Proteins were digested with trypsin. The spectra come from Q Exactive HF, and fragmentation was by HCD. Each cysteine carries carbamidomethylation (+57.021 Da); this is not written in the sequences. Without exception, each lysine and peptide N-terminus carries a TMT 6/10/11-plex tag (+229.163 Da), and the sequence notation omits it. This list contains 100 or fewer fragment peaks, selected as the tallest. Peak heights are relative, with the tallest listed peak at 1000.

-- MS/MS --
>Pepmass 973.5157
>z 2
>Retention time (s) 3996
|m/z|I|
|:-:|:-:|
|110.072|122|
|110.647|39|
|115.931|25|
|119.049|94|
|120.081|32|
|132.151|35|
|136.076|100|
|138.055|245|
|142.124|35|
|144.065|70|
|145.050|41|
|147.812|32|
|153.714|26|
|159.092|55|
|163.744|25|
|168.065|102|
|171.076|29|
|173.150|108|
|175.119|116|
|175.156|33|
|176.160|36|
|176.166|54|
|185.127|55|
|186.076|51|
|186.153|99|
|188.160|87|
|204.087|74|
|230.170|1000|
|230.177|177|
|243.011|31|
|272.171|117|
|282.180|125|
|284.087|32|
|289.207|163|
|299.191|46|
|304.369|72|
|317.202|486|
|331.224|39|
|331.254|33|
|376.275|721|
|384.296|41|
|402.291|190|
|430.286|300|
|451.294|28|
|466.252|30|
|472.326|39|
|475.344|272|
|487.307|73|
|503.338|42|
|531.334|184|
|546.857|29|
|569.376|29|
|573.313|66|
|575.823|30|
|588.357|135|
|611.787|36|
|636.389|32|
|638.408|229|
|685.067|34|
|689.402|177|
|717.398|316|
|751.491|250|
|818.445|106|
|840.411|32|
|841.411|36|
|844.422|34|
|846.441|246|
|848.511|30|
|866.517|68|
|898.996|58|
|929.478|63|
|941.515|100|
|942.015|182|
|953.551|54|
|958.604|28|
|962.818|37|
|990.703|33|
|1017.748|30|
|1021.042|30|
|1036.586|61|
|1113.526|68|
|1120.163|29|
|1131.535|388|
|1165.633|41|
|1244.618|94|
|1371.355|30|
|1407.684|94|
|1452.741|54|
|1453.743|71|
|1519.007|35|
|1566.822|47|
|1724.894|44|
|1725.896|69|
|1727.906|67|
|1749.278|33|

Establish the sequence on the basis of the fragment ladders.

Precursor m/z = 973.5157, charge = 2+, neutral mass = 1945.017 Da.

The y series is read from the C-terminus and starts from water plus a proton (19.018):
y1 376.275: +357.257 = K(+229.16)
y2 475.344: +99.069 = V
y3 638.408: +163.064 = Y
y4 751.491: +113.083 = L/I
y5 866.517: +115.026 = D
y6 953.551: +87.034 = S
Whole peptide (MH+) minus the last y ion: 992.47 = a stretch of undetermined residues

b series (read from the N-terminus; start 1.007, a proton):
b1 317.202: +316.195 = S with the terminal +229.16
b2 430.286: +113.084 = L/I
b3 531.334: +101.048 = T
b4 588.357: +57.023 = G
b5 717.398: +129.041 = E
b6 846.441: +129.043 = E

Given the precursor mass, the b ion at 846.441 and the y ion at 953.551 break bonds that are 147.04 apart: M(+15.99)

It matches SITGEEM(+15.99)SDIYVK, which is 1945.012 Da by calculation. The steps do not tell L from I, so the letters chosen there are not shown by the ladders.

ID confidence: 0.99
Fragment ions:
ion	m/z
imm(Y)	136.076
whole tag	230.170
a1	289.207
b1	317.202
y1	376.275
a2	402.291
b2	430.286
y2	475.344
a3	503.338
b3	531.334
b4	588.357
y3	638.408
a5	689.402
b5	717.398
y4	751.491
a6	818.445
b6	846.441
y5-H2O	848.511
y5	866.517
b7-CH4SO	929.478
prec-CH4SO 2+	941.515
prec-CH4SO 2+ iso1	942.015
y6	953.551
y7-CH4SO	1036.586
b9-CH4SO	1131.535
y8-CH4SO	1165.633
b10-CH4SO	1244.618
b11-CH4SO	1407.684
y11-CH4SO	1452.741
y11-CH4SO iso1	1453.743